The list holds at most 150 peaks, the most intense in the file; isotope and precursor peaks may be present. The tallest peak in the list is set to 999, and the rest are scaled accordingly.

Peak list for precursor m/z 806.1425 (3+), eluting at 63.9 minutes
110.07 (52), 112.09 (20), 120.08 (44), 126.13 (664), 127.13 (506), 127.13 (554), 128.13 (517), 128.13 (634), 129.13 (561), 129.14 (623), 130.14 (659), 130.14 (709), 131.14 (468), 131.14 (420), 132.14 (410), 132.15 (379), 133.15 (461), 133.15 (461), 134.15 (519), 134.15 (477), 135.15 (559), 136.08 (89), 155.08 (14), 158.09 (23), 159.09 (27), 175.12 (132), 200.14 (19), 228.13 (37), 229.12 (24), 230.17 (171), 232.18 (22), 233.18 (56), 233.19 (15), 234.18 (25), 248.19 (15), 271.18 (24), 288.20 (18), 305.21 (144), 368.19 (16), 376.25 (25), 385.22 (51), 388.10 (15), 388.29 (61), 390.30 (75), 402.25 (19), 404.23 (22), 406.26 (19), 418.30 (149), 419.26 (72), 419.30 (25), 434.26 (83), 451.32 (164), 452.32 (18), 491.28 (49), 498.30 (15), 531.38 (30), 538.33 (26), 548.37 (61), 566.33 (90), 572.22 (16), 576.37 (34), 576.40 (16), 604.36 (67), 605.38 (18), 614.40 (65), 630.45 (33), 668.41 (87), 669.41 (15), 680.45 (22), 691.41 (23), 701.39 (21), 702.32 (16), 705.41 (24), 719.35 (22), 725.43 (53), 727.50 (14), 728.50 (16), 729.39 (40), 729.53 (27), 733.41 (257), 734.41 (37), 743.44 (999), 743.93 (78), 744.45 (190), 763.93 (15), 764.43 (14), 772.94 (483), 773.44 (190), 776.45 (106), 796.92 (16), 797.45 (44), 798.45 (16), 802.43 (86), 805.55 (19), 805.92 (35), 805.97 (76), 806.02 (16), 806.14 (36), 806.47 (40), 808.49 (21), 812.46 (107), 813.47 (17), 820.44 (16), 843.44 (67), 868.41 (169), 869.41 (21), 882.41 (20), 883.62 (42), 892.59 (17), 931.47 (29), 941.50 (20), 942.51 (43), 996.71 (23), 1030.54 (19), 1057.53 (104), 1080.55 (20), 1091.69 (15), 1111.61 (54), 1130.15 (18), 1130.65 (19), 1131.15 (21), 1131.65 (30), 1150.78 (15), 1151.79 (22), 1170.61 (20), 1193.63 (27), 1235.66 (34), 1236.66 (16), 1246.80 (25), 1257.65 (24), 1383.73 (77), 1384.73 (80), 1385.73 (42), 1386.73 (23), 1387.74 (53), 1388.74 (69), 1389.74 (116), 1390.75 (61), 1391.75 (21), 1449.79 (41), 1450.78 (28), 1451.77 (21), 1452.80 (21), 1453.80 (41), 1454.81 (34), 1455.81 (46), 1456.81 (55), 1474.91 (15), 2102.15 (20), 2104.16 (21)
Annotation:
  120.08 imm F
  126.13 tag reporter
  127.13 tag reporter
  127.13 tag reporter
  128.13 tag reporter
  128.13 tag reporter
  129.13 tag reporter
  129.14 tag reporter
  130.14 tag reporter
  130.14 tag reporter
  131.14 tag reporter
  131.14 tag reporter
  132.14 tag reporter
  132.15 tag reporter
  133.15 tag reporter
  133.15 tag reporter
  134.15 tag reporter
  134.15 tag reporter
  135.15 tag reporter
  136.08 imm Y
  305.21 cleaved tag
  419.26 b1
  451.32 y1
  452.32 y1 isotope
  538.33 a2
  566.33 b2
  680.45 y6++
  701.39 a3
  729.39 b3
  806.14 precursor+++
  843.44 b4
  883.62 y2
  942.51 b5
  996.71 y3
  1057.53 b6
  1170.61 b7
  1246.80 y5
  1257.65 b8
  1474.91 y7
Proposed peptides:
* (tmtpro)-NFYNVDISYLK(tmtpro)K(tmtpro) (90%)
Modified residues: a TMTpro tag on the N-terminus, a TMTpro tag on K11 and a TMTpro tag on K12; Backbone bonds with an ion: 11 of 11; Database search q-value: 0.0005; Protein's organism: Mus musculus; Residues whose order the peaks leave open: none

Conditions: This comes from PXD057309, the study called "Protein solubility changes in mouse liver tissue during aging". The biological source of the sample is Mus musculus. Experimental condition: run type: fraction series; material: liver; fraction: 15. Peptides were produced with trypsin as the protease. Note that the data were acquired on Orbitrap Exploris 480 with HCD fragmentation.